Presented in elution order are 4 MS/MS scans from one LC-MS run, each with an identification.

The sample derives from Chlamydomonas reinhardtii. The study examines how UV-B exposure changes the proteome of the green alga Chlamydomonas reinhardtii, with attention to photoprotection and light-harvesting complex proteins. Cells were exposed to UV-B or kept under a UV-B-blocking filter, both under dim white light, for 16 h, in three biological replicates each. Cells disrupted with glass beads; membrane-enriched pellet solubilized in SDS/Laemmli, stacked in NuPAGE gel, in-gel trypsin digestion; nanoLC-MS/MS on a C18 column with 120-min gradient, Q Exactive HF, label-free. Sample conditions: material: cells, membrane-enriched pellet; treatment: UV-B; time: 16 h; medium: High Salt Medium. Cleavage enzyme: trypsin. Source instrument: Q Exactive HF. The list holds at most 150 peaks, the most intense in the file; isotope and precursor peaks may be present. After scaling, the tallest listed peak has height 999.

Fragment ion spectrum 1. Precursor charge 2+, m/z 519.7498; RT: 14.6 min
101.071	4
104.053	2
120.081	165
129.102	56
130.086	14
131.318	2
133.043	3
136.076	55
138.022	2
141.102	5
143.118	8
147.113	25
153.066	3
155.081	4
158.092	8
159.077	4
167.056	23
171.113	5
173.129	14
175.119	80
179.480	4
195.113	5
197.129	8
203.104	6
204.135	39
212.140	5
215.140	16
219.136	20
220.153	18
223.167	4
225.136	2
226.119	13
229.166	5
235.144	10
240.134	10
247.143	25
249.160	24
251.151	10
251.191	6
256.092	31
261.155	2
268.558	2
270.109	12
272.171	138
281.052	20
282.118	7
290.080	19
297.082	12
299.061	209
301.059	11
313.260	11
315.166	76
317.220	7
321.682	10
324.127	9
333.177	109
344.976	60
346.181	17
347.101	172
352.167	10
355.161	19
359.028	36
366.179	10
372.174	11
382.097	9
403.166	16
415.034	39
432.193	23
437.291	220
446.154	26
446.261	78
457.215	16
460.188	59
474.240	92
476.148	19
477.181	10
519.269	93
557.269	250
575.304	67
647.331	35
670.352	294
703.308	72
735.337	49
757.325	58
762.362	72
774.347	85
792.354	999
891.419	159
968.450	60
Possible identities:
1. FVGC(cam)EIEGK, high
Peak annotations:
147.11,y1 +K
204.14,y2 +G
333.18,y3 +E
446.26,y4 +I
575.30,y5 +E
735.34,y6 +C(cam)
792.35,y7 +G
891.42,y8 +V
247.14,b2 +FV
129.10,y1-H2O
130.09,y1-NH3
315.17,y3-H2O
774.35,y7-H2O
290.08,int. C(cam)E
347.10,int. GC(cam)E
372.17,int. EIE
403.17,int. C(cam)EI
460.19,int. GC(cam)EI
120.08,imm(F)
133.04,imm(C(cam))

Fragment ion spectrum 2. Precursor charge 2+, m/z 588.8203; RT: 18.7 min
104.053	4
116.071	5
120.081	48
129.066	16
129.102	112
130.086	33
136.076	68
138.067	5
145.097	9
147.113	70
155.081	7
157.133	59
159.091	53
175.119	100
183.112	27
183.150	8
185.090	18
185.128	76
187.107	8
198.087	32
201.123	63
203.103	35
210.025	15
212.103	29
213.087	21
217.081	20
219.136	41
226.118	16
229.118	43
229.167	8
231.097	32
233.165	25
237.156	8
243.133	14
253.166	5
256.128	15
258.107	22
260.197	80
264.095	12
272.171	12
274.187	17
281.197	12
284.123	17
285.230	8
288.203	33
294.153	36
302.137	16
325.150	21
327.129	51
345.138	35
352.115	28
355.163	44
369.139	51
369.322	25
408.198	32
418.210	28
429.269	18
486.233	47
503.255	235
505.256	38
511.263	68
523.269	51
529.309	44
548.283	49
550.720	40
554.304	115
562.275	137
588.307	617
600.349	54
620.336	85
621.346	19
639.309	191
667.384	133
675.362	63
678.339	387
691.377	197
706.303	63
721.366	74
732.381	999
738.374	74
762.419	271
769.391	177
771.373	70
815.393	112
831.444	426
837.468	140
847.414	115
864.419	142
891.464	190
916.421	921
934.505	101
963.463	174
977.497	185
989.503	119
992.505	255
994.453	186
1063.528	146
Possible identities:
1. LATEAAC(cam)TVLK, high
Peak annotations:
147.11,y1 +K
260.20,y2 +L
620.34,y5 +C(cam)TV
691.38,y6 +A
762.42,y7 +A
891.46,y8 +E
992.51,y9 +T
1063.53,y10 +A
185.13,b2 +LA
129.10,y1-H2O
130.09,y1-NH3
523.27,y10-H2O²⁺
157.13,a2

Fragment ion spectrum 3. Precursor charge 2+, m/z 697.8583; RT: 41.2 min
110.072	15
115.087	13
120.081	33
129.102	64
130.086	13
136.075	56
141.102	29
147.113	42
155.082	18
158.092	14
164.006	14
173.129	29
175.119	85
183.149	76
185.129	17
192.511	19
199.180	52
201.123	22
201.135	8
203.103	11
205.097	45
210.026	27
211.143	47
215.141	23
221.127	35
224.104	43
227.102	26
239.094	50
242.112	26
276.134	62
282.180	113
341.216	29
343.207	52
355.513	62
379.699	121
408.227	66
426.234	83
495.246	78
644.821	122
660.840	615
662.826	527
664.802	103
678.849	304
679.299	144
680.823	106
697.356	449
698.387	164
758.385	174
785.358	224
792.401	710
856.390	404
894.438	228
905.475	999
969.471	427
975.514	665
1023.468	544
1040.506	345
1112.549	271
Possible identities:
1. GSPLALAQAYM(ox)TR, high
Peak annotations:
175.12,y1 +R
785.36,y6
856.39,y7 +A
969.47,y8 +L
1040.51,y9 +A
242.11,b3 +GSP
426.23,b5 +LA
158.09,y1-NH3
905.48,y8-CH4SO
1023.47,y9-NH3
660.84,y12-NH3²⁺
224.10,b3-H2O
408.23,b5-H2O
282.18,int. PLA
136.08,imm(Y)

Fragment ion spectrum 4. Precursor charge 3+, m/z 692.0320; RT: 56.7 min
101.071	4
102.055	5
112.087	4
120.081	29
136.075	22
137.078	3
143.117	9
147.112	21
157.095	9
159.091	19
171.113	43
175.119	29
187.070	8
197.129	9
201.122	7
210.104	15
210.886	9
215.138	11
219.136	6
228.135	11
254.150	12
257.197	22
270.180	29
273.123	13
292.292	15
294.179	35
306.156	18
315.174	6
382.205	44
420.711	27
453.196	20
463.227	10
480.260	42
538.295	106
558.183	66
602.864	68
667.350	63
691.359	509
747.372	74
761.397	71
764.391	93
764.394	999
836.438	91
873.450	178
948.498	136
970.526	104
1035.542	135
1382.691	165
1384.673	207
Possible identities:
1. VAVPGVQTEGTSALPELYSR, fairly high
Peak annotations:
175.12,y1 +R
538.30,y4 +LYS
667.35,y5 +E
764.39,y6 +P
948.50,y8 +AL
1035.54,y9 +S
171.11,b2 +VA
270.18,b3 +V
747.37,y6-NH3
143.12,a2
157.10,int. GV
187.07,int. EG
197.13,int. VP
228.14,int. VQ
254.15,int. VPG
382.21,int. PGVQ
101.07,imm(Q)
102.06,imm(E)
112.09,imm(R-NH3)
136.08,imm(Y)
137.08,imm(Y) iso1